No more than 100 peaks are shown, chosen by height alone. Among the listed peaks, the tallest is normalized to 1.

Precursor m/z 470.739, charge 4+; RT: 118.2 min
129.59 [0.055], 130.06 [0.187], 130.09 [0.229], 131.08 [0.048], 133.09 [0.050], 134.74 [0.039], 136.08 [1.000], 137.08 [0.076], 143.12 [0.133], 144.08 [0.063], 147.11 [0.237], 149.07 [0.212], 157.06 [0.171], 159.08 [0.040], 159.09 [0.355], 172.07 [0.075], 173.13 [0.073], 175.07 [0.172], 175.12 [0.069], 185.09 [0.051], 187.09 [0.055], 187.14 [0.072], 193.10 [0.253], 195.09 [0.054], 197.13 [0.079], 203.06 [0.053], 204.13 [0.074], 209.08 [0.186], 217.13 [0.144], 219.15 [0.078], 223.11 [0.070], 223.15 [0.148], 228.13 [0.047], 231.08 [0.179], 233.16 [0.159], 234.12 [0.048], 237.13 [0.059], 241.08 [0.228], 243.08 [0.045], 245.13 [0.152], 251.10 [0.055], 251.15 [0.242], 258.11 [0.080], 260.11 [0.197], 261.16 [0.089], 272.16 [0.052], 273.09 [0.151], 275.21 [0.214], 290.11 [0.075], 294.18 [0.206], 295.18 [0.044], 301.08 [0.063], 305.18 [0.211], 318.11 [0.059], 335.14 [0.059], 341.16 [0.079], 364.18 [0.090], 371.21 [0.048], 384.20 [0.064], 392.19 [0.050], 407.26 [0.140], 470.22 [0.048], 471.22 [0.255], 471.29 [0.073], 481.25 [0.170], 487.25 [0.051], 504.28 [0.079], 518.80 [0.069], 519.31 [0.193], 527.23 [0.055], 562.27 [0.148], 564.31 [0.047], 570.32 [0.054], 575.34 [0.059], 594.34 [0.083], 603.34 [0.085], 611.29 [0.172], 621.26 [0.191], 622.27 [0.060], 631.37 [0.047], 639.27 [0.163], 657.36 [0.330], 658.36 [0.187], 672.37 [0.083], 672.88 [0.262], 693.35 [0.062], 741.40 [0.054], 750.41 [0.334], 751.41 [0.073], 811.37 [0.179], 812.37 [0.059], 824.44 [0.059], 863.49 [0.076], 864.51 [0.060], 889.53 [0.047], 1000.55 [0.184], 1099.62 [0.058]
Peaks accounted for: y1 at 147.11, y2 at 275.21, y4 at 504.28, y5 at 603.34, y6 at 750.41, y7 at 863.49, y8 at 1000.55, y9 at 1099.62, y11 2+ at 672.37, b2 at 172.07, b3 at 335.14, y1-NH3 at 130.09, y2-NH3 2+ at 129.59, y4-NH3 at 487.25, b3-NH3 at 318.11, a2 at 144.08, int(FVH) at 384.20, int(PFVH) at 481.25, int(PFVHI) at 594.34, immonium Y at 136.08, immonium Y 13C at 137.08, y6 13C at 751.41
Candidates, best first:
- NGYSDPFVHIFVNDKK [0.99]
PTMs: none
Molecular formula: C87H126N22O25
Backbone bonds with an ion: 11 of 15
Protein: Tricalbin-3 (TCB3, Q03640)
Protein's organism: Saccharomyces cerevisiae

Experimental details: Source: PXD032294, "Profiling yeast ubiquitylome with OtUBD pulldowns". Material from Saccharomyces cerevisiae was analysed. The sample: material: whole cell lysate, affinity pulldown eluate; medium: YPD; time: mid-exponential phase. The digest was prepared with trypsin. Instrument | Q Exactive.